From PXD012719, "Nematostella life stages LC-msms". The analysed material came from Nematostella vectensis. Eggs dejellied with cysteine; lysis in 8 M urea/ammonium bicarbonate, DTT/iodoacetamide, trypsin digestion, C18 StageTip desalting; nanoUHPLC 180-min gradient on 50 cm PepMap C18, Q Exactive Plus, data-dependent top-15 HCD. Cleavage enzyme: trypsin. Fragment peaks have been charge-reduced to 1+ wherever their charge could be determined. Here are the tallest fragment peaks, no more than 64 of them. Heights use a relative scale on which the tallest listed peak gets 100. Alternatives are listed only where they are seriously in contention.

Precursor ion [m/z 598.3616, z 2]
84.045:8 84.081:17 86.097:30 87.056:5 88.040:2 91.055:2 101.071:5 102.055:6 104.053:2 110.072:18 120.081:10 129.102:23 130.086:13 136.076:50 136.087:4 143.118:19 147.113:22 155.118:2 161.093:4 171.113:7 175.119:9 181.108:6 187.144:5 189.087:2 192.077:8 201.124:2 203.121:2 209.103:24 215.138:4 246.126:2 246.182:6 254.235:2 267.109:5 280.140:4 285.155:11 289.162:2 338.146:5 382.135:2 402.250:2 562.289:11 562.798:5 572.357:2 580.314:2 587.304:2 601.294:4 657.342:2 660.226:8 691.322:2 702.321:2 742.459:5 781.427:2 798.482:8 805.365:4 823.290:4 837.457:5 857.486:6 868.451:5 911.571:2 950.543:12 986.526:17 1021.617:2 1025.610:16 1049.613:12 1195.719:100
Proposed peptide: GINLGRPELVK
Assignment confidence: near certain, 99%
Modified residues: none; Chemical formula: C53H94N16O15; Bond coverage: 6 of 10; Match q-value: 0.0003; Protein: Uncharacterized protein (NEMVEDRAFT_v1g243313, A7S743); Residues: 121-131; Protein's organism: Nematostella vectensis; Measured neutral mass: 1194.709 Da; Order not fixed by the main ion series: G1-I2, G5-E8
Identified fragments: y1 147.113 | y2 246.182 | y7 798.482 | y8 911.571 | y9 1025.610 | b2 171.113 | b3 285.155 | b8 837.457 | b9 950.543 | b10 1049.613 | y1-H2O 129.102 | y1-NH3 130.086 | a2 143.118 | a10 1021.617 | precursor 1195.719 | imm. E-H2O 84.045 | imm. K-NH3 84.081 | imm. L/I 86.097 | imm. N 87.056 | imm. E 102.055